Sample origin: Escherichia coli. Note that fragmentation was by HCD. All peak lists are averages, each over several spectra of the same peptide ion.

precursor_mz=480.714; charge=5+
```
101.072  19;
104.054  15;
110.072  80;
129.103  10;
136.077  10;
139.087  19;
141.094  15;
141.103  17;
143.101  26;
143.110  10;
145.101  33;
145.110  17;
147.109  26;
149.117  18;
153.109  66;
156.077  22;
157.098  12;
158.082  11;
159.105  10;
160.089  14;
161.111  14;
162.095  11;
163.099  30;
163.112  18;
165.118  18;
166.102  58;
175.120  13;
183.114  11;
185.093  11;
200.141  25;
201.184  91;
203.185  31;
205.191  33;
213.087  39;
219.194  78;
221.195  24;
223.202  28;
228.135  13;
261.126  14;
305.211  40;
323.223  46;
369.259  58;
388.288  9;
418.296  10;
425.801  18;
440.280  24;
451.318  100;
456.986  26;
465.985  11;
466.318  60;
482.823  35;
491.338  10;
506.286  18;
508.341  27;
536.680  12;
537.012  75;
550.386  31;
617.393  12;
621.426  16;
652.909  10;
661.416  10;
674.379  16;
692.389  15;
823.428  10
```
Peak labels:
451.32,y1
550.39,y2
369.26,b1++
425.80,b2++
482.82,b3++
466.32,b4+++
537.01,b6+++
617.39,b8+++
661.42,y3-NH3
101.07,imm Q
305.21,whole tag
Ranked matches: {"(itraq8)-K(itraq8)LNK(itraq8)PDLQVK(itraq8)": 0.99}
Molecular formula: C81[13C]28H191N27[15N]4O27
Monoisotopic mass: 2398.5346 Da
Bond coverage: 7 of 9
Source protein: Glutamate/aspartate import solute-binding protein (gltI, P37902)
Position in protein: 80-89
Species: Escherichia coli
Stretches of unproven order: P5-D6, L7-Q8